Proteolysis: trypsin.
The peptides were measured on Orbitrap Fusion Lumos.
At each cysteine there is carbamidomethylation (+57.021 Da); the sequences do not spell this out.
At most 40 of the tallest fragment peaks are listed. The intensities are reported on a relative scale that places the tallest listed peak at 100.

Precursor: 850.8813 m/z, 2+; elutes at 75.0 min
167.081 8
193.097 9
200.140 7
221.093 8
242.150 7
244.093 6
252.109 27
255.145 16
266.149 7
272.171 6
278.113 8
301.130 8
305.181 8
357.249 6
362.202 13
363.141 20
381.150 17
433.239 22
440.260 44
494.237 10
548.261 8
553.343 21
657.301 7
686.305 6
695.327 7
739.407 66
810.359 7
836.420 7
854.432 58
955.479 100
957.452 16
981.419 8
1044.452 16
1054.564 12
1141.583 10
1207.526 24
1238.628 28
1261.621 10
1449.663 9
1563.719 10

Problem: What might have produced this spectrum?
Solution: HNEIYSFDFDAGGTK 0.99

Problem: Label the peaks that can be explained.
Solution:
252.109  b2
1207.526  y11
433.239  y5
363.141  b3-18
381.150  b3
1044.452  y10
362.202  y4
494.237  b4
1563.719  y14
1449.663  y13
548.261  y6
305.181  y3
810.359  y8
695.327  y7
657.301  b5
244.093  internal DAG

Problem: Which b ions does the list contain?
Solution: b2, b3, b4 and b5.

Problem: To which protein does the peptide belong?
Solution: Anaphase-promoting complex subunit 4 WD40 domain-containing protein (g.16689, A0A1B6G4E3, Cuerna arida), residues 153 to 167.

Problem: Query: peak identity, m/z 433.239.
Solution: Peak m/z 433.239 -> y5: the last 5 residues (AGGTK), charge 1+.

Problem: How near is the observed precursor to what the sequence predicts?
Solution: The m/z calculates to 850.8812, so the error is +0.1 ppm.